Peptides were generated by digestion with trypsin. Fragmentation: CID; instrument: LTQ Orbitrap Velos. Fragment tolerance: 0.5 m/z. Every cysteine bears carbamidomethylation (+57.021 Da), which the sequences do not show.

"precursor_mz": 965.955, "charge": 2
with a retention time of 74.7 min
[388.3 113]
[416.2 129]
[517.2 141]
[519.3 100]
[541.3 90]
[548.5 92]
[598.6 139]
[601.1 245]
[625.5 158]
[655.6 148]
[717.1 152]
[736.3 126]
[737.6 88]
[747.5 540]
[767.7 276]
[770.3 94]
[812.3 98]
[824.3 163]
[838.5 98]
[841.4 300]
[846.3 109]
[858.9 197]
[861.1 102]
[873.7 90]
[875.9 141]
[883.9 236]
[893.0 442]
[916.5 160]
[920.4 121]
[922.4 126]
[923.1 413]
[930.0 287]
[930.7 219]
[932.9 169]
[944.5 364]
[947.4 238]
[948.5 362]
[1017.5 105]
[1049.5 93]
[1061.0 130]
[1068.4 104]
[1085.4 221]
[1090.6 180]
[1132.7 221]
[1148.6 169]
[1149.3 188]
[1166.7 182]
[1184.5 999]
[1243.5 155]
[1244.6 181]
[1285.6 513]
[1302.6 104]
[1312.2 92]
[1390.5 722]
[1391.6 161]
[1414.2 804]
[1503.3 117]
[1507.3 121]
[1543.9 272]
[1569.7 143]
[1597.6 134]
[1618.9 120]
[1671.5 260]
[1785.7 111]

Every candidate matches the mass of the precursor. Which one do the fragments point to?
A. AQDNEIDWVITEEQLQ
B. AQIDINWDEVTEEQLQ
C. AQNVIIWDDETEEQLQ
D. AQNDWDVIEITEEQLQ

B
Per candidate, the matched b and y ions number 8 for A, 17 for B, 9 for C and 8 for D.

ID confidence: near certain, 99%
Assignments:
  388.3 y3
  517.2 y4
  747.5 y6
  846.3 y7
  1090.6 y9
  1390.5 y11
  1618.9 y13
  541.3 b5
  841.4 b7
  1085.4 b9
  1184.5 b10
  1285.6 b11
  1671.5 b14
  824.3 b7-NH3
  1068.4 b9-NH3
  1391.6 y11 M+1